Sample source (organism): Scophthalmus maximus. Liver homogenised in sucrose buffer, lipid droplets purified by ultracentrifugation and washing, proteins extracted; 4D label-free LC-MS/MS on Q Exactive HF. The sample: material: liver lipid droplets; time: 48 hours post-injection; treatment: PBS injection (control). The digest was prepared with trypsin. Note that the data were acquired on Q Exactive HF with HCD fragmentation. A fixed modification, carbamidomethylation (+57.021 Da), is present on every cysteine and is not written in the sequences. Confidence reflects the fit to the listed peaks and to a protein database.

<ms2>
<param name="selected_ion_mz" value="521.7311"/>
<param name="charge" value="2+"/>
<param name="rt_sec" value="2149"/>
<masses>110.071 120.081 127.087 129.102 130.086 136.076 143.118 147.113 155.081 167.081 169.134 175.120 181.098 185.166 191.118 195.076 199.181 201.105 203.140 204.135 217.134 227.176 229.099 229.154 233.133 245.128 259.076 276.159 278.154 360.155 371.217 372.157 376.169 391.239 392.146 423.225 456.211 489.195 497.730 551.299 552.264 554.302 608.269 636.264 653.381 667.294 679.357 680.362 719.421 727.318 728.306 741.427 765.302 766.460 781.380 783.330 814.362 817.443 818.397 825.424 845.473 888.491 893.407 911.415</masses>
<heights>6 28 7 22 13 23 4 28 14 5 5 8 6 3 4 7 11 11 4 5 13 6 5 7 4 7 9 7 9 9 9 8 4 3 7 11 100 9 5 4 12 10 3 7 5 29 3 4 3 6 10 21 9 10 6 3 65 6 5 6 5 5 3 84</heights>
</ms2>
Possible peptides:
* MPFDEFEK | 0.99
Modified residues: none | Elemental formula: C48H67N9O15S | Monoisotopic mass: 1041.4477 Da | Intensity explained: 62% | Cleavages seen: 7 of 7 | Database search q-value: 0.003 | Residues the ladder does not order: none
Marked peaks: imm F = 120.081, y1-18 = 129.102, y1-17 = 130.086, y1 = 147.113, a2 = 201.105, internal PF-28 = 217.134, b2 = 229.099, internal PF = 245.128, y2 = 276.159, internal PFD = 360.155, b3 = 376.169, internal FDE = 392.146, y3 = 423.225, y7^2+ = 456.211, internal PFDE = 489.195, y4 = 552.264, internal PFDEF = 636.264, y5 = 667.294, y6 = 814.362, y7-18 = 893.407, y7 = 911.415